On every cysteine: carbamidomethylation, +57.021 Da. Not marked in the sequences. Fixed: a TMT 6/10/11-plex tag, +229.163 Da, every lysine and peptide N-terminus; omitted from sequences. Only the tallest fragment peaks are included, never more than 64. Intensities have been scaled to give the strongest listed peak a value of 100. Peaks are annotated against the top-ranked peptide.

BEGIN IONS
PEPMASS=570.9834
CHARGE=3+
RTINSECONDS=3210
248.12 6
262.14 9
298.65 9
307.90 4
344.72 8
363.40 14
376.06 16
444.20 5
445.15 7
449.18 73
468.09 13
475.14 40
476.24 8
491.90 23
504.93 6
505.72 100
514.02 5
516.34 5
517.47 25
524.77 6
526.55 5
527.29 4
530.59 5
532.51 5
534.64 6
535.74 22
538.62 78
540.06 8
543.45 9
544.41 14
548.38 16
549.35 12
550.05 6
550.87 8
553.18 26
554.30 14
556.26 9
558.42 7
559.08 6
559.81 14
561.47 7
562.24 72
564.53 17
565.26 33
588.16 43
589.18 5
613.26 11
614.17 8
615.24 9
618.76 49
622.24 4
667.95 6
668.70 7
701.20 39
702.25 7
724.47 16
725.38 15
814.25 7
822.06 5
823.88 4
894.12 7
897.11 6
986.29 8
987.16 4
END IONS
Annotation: 262.14 y2 +SR; 376.06 y3 +N; 475.14 y4 +V; 588.16 y5 +L; 701.20 y6 +L; 558.42 y10^2+; 622.24 y11^2+ +Q; 468.09 b2 +TH; 298.65 b3^2+ +Q; 449.18 b6^2+ +EGD; 505.72 b7^2+ +I; 562.24 b8^2+ +L; 618.76 b9^2+ +L; 613.26 y11-18^2+; 553.18 b8-18^2+; 476.24 y4 M+1; 589.18 y5 M+1; 702.25 y6 M+1
Best hit: THQEGDILLVNSR (very strong)
Modifications: only the fixed ones; Chemical formula: C70[13C]4H124N21[15N]O24; Error: +1.2 ppm; Matched intensity: 51%; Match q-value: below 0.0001

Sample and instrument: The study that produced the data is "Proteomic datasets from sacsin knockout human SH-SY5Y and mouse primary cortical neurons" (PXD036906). The sample was prepared from Mus musculus. Digestion of the proteins employed trypsin. The method of fragmentation was CID. Fragment m/z values are accurate only to about 0.5.